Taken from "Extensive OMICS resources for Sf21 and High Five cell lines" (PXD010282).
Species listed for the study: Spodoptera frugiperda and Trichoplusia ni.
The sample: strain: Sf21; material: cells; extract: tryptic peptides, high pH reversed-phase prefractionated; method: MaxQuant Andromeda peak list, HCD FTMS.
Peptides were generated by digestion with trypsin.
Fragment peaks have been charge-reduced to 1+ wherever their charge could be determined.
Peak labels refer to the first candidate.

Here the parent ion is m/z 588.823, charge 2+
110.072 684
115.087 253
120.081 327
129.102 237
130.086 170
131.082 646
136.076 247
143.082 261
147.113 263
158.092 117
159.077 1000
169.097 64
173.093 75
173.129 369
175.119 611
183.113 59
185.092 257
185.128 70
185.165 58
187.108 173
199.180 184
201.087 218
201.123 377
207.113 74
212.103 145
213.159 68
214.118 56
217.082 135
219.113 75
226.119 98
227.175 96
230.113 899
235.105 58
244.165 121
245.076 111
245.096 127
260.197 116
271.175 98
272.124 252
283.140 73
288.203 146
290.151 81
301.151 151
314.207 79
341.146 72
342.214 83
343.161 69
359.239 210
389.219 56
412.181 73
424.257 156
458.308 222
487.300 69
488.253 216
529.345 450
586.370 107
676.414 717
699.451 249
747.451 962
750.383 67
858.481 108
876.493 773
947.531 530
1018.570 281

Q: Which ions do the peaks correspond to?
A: 175.119 = y1 | 288.203 = y2 | 359.239 = y3 | 458.308 = y4 | 529.345 = y5 | 676.414 = y6 | 747.451 = y7 | 876.493 = y8 | 947.531 = y9 | 1018.570 = y10 | 159.077 = b2 | 230.113 = b3 | 301.151 = b4 | 158.092 = y1-NH3 | 271.175 = y2-NH3 | 342.214 = y3-NH3 | 858.481 = y8-H2O | 212.103 = b3-H2O | 283.140 = b4-H2O | 412.181 = b5-H2O | 131.082 = a2 | 115.087 = AA-CO internal | 143.082 = AA internal | 173.093 = AE-CO internal | 185.128 = AL internal | 201.087 = AE internal | 214.118 = AAA internal | 219.113 = AF internal | 272.124 = AAE internal | 290.151 = AFA internal | 343.161 = AAAE internal | 389.219 = AFAV internal | 120.081 = imm F

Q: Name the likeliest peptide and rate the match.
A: SAAAEAFAVALR 0.99

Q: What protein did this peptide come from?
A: T-complex protein 1 subunit beta (LOC118263692, A0A9R0CWS6, Spodoptera frugiperda), residues 455 to 466 (other genes whose proteins hold it: 1).